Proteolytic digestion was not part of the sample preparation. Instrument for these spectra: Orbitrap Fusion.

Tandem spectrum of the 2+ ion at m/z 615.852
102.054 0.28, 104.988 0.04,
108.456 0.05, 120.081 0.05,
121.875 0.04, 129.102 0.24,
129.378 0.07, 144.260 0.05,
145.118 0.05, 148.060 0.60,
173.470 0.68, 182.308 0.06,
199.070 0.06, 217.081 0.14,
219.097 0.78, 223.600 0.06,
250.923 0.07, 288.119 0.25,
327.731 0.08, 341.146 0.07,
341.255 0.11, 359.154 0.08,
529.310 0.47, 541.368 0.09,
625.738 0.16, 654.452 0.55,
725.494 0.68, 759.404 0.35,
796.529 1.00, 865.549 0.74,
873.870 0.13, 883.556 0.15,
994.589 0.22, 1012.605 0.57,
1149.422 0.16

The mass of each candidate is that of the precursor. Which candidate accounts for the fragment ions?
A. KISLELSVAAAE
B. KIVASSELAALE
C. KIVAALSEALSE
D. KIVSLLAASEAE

It's D: KIVSLLAASEAE. Matched b and y ions: 3 for A, 2 for B, 2 for C and 10 for D.

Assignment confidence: secure, 99%
Identified fragments: 148.060 [y1] | 219.097 [y2] | 341.255 [b3] | 541.368 [b5] | 654.452 [b6] | 327.731 [b6(2+)] | 725.494 [b7] | 796.529 [b8] | 883.556 [b9] | 1012.605 [b10] | 865.549 [b9-H2O] | 994.589 [b10-H2O] | 199.070 [SE-H2O internal] | 217.081 [SE internal] | 288.119 [ASE internal] | 359.154 [AASE internal] | 102.054 [Imm-E]